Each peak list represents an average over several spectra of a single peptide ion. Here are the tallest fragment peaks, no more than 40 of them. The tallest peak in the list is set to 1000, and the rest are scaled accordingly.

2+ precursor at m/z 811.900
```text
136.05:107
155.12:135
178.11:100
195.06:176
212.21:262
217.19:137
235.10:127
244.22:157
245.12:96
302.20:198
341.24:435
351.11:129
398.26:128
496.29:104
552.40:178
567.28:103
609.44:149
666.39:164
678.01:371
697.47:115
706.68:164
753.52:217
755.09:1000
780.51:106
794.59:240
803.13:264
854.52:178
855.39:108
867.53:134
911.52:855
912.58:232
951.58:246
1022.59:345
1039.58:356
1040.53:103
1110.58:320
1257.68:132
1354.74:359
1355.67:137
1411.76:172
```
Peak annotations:
m/z 244.22: y2
m/z 341.24: y3
m/z 398.26: y4
m/z 552.40: y6
m/z 609.44: y7
m/z 666.39: y8
m/z 753.52: y9
m/z 854.52: y10
m/z 911.52: y11
m/z 1039.58: y12
m/z 1110.58: y13
m/z 1257.68: y14
m/z 1354.74: y15
m/z 678.01: y15++
m/z 1411.76: y16
m/z 706.68: y16++
m/z 755.09: y17++
m/z 212.21: b2
m/z 1022.59: y12-NH3
m/z 697.47: y16-H2O++
m/z 195.06: b2-NH3
m/z 496.29: b5-NH3
m/z 567.28: b6-NH3
m/z 803.13: precursor-H2O++
m/z 855.39: y10 isotope
m/z 912.58: y11 isotope
m/z 1040.53: y12 isotope
m/z 1355.67: y15 isotope
Proposed peptide: NPGPFAQGTSGGPGGPPK
Probability correct: 99%
Intensity explained: 81%
Residues the ladder does not order: P13-G14, P17-K18

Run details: Origin (species): Zea mays. Spectra were acquired by HCD fragmentation. Fragment tolerance: 0.5 m/z.